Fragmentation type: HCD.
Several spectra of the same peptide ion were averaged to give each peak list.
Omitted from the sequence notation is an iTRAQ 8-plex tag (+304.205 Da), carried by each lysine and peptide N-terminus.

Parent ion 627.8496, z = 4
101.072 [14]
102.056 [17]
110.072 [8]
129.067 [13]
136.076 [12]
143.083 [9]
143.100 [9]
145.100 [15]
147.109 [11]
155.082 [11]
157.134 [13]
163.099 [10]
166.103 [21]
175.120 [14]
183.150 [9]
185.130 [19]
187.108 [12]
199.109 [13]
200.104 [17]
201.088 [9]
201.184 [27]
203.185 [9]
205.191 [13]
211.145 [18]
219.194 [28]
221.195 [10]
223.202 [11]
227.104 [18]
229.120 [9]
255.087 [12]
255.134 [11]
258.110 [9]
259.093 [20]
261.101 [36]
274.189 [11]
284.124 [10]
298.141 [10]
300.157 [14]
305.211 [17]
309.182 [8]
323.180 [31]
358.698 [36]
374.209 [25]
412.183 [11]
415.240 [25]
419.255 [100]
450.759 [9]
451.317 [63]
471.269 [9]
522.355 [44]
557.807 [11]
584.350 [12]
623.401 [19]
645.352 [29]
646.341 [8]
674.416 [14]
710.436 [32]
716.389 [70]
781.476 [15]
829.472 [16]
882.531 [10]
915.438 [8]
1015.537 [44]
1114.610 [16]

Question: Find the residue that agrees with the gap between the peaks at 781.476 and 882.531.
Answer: The distance between the peaks is 101.055, which fits the residue mass of threonine (T), 101.048.

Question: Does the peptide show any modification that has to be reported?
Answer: Nope.

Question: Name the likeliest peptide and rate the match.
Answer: NPEAIADVIAAGAETASTAK, 99%

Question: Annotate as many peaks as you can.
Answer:
m/z 451.317: y(1)
m/z 522.355: y(2)
m/z 623.401: y(3)
m/z 710.436: y(4)
m/z 781.476: y(5)
m/z 882.531: y(6)
m/z 419.255: b(1)
m/z 645.352: b(3)
m/z 716.389: b(4)
m/z 829.472: b(5)
m/z 1015.537: b(7)
m/z 1114.610: b(8)
m/z 200.104: internal-AAG
m/z 258.110: internal-GAE
m/z 298.141: internal-PEA
m/z 300.157: internal-IAD
m/z 102.056: imm(E)
m/z 305.211: intact tag

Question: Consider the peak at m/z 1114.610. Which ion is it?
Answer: m/z 1114.610 is due to b(8), that is, the first 8 residues (NPEAIADV), charge 1+.

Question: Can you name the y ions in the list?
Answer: y1, y2, y3, y4, y5 and y6.

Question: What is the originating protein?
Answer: 2-hydroxy-3-oxopropionate reductase (garR, P0ABQ2), residues 32 to 51.